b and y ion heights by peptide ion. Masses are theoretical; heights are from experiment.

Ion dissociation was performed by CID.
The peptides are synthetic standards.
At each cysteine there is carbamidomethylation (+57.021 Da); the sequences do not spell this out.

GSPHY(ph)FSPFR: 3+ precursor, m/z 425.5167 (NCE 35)
145.06[7][b2] 175.12[1][y1] 210.12[8][y3 2+] 253.64[2][y4 2+] 311.60[2][b5 2+] 322.19[2][y2] 327.17[1][y5 2+] 379.17[1][b4]
385.14[6][b6 2+] 419.24[64][y3] 506.27[6][y4] 565.74[100][y8 2+] 769.27[1][b6] 856.30[2][b7]

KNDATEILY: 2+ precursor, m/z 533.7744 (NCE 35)
182.08[35][y1] 243.15[1][b2] 295.17[27][y2] 386.70[17][b7 2+] 408.25[5][y3] 429.21[17][b4] 443.24[50][b8 2+] 638.34[2][y5]
659.30[11][b6] 709.38[1][y6] 772.38[64][b7] 824.40[1][y7] 885.47[100][b8]

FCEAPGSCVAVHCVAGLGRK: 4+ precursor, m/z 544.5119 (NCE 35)
301.19[1][y6 2+] 308.11[14][b2] 360.24[2][y3] 366.21[3][y10 3+] 389.89[2][y11 3+] 422.91[3][y12 3+] 430.74[2][y8 2+] 437.15[5][b3]
473.32[2][y4] 476.25[6][y13 3+] 499.27[5][y9 2+] 508.19[17][b4] 524.27[2][y15 3+] 530.34[7][y5] 556.62[100][y16 3+] 580.30[24][y17 3+]
584.32[31][y11 2+] 601.38[5][y6] 605.24[2][b5] 623.31[23][y18 3+] 633.86[10][y12 2+] 658.28[2][b12 2+] 662.26[3][b6] 676.98[10][b19 3+]
700.45[2][y7] 713.87[10][y13 2+] 738.30[2][b13 2+] 749.29[2][b7] 757.39[3][y14 2+] 785.90[5][y15 2+] 787.83[1][b14 2+] 834.43[12][y16 2+]
851.86[2][b16 2+] 860.48[2][y8] 869.95[2][y17 2+] 909.32[3][b8]

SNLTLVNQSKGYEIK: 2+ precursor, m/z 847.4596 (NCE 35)
260.20[9][y2] 315.17[5][b3] 389.24[5][y3] 416.21[9][b4] 476.76[5][y8 2+] 529.30[9][b5] 533.78[1][y9 2+] 543.30[1][b10 2+]
552.30[6][y4] 571.81[3][b11 2+] 583.31[9][y10 2+] 609.32[32][y5] 628.37[13][b6] 639.86[9][y11 2+] 653.34[4][b12 2+] 690.38[34][y12 2+]
717.86[6][b13 2+] 737.42[17][y6] 742.41[5][b7] 746.92[26][y13 2+] 774.41[8][b14 2+] 803.94[9][y14 2+] 824.45[36][y7] 870.47[5][b8]
952.51[14][y8] 957.50[5][b9] 1066.55[100][y9] 1085.59[8][b10] 1142.62[5][b11] 1165.62[74][y10] 1278.71[26][y11] 1305.68[17][b12]
1379.75[14][y12] 1434.72[32][b13] 1492.84[1][y13] 1547.81[14][b14]

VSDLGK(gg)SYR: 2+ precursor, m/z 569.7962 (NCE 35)
175.12[3][y1] 187.11[4][b2] 302.13[27][b3] 338.18[13][y2] 362.69[7][y5 2+] 415.22[8][b4] 419.23[19][y6 2+] 425.21[42][y3]
472.24[4][b5] 476.75[44][y7 2+] 520.26[41][y8 2+] 667.35[19][y4] 714.38[20][b6] 724.37[100][y5] 801.41[6][b7] 837.46[22][y6]
952.48[22][y7] 964.47[5][b8] 1039.52[6][y8]

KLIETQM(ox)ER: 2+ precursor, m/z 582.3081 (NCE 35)
175.12[10][y1] 242.19[6][b2] 304.16[6][y2] 355.27[16][b3] 451.20[10][y3] 461.72[3][y7 2+] 484.31[10][b4] 680.30[55][y5]
713.42[6][b6] 809.35[87][y6] 860.45[6][b7] 922.43[100][y7] 989.50[10][b8] 1035.51[77][y8]

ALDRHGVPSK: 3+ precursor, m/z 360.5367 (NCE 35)
147.11[5][y1] 166.10[2][y3 2+] 185.13[9][b2] 228.63[1][b4 2+] 234.14[3][y2] 244.15[1][y5 2+] 297.16[21][b5 2+] 300.16[6][b3]
312.68[7][y6 2+] 325.67[24][b6 2+] 331.20[37][y3] 375.21[28][b7 2+] 390.73[29][y7 2+] 423.73[7][b8 2+] 430.27[4][y4] 448.24[100][y8 2+]
456.26[2][b4] 467.25[16][b9 2+] 487.29[14][y5] 504.78[14][y9 2+] 593.32[2][b5] 650.34[4][b6] 749.41[15][b7]

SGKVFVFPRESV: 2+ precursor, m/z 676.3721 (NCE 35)
273.16[9][b3] 334.16[1][y3] 372.22[43][b4] 490.26[5][y4] 509.80[2][b9 2+] 519.29[24][b5] 540.30[1][y9 2+] 574.32[8][b10 2+]
587.31[41][y5] 604.35[39][y10 2+] 617.83[6][b11 2+] 618.36[48][b6] 632.86[7][y11 2+] 734.38[66][y6] 765.43[25][b7] 833.45[43][y7]
862.48[2][b8] 980.52[100][y8] 1079.59[33][y9]